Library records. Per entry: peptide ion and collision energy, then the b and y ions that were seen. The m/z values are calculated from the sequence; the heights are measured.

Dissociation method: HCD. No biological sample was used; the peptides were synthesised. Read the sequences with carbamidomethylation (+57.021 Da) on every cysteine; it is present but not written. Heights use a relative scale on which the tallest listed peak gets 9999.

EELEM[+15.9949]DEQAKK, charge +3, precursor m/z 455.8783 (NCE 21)
<554.271, 9999> y9 2+
<497.729, 7900> y8 2+
<433.208, 3899> y7 2+
<359.690, 1200> y6 2+
<259.092, 300> b2
<302.177, 300> y5 2+
<618.792, 300> y10 2+
<147.113, 200> y1
<474.303, 200> y4
<346.245, 100> y3

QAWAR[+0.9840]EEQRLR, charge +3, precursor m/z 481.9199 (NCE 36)
<175.119, 9999> y1
<614.305, 9101> b5
<286.685, 6601> y4 2+
<415.728, 6201> y6 2+
<529.789, 5898> y8 2+
<622.828, 4099> y9 2+
<351.206, 3701> y5 2+
<288.203, 3401> y2
<494.270, 3300> y7 2+
<200.103, 1300> b2
<572.363, 1200> y4
<830.448, 700> y6

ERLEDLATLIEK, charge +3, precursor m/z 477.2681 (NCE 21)
<603.371, 9999> y5
<643.305, 7499> b5
<674.408, 7001> y6
<756.389, 5200> b6
<389.239, 2700> y3
<502.324, 2700> y4
<302.189, 2099> y5 2+
<378.698, 1899> b6 2+
<414.217, 1899> b7 2+
<827.426, 1700> b7
<337.708, 1300> y6 2+
<322.156, 800> b5 2+
<464.740, 800> b8 2+
<276.155, 700> y2
<528.278, 600> b4
<147.113, 500> y1
<928.473, 500> b8
<394.250, 400> y7 2+
<251.665, 300> y4 2+
<787.492, 300> y7
<902.519, 200> y8
<1041.557, 200> b9
<399.235, 100> b3
<521.282, 100> b9 2+